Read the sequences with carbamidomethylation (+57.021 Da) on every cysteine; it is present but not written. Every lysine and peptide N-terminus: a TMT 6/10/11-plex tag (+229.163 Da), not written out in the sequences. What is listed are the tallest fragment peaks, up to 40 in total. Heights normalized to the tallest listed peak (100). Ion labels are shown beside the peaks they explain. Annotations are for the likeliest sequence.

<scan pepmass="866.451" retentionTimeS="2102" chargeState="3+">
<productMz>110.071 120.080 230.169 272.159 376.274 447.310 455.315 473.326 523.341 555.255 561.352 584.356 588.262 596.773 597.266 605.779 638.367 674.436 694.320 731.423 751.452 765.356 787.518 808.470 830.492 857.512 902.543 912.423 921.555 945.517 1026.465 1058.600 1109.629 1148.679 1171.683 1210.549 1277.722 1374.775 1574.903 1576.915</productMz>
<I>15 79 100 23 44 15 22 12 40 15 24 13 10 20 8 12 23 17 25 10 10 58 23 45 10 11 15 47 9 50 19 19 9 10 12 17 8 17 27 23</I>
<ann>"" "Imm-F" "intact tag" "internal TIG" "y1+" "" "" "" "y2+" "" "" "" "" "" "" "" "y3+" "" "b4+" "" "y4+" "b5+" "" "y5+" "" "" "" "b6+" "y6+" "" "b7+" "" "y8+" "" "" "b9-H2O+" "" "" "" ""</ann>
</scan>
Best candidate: FSDDAFNTTFISTIGIDFK (0.99)
Mods: only the fixed ones
Formula: C115[13C]8H183N23[15N]2O36
Matched intensity: 57%
Bond coverage: 11 of 18
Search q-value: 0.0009
Measured neutral mass: 2596.331 Da
Residues whose order the peaks leave open: F1-D4, T8-I11, S12-T13

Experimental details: The protease here was trypsin. Ion dissociation was performed by HCD.